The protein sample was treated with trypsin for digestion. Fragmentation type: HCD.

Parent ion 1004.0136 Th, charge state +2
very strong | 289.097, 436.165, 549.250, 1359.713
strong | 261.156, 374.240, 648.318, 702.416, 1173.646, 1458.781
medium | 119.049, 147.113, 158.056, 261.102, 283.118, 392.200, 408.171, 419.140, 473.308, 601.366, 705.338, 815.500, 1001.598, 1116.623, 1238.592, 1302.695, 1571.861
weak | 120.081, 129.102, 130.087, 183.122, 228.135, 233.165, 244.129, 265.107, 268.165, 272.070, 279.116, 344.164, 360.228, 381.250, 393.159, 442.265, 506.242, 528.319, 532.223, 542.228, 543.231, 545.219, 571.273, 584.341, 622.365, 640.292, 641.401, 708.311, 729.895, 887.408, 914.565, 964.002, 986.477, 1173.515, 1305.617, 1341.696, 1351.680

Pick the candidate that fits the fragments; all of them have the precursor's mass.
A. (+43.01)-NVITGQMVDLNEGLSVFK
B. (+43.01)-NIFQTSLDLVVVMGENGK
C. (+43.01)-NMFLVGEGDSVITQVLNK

C
Matched b and y ions by option: 3 for A, 2 for B and 23 for C.

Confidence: 99%
Ions assigned:
y1 147.113
y2 261.156
y3 374.240
y4 473.308
y5 601.366
y6 702.416
y7 815.500
y8 914.565
y9 1001.598
y10 1116.623
y11 1173.646
y12 1302.695
y13 1359.713
y14 1458.781
y14²⁺ 729.895
y15 1571.861
b1 158.056
b2 289.097
b3 436.165
b4 549.250
b5 648.318
b6 705.338
b12 1305.617
y1-H2O 129.102
y1-NH3 130.087
y2-NH3 244.129
y5-NH3 584.341
y13-H2O 1341.696
b2-NH3 272.070
b3-NH3 419.140
b4-NH3 532.223
a2 261.102
a3 408.171
internal QV 228.135
internal MF 279.116
internal FLV 360.228
internal MFL 392.200
internal VITQ 442.265
Imm-F 120.081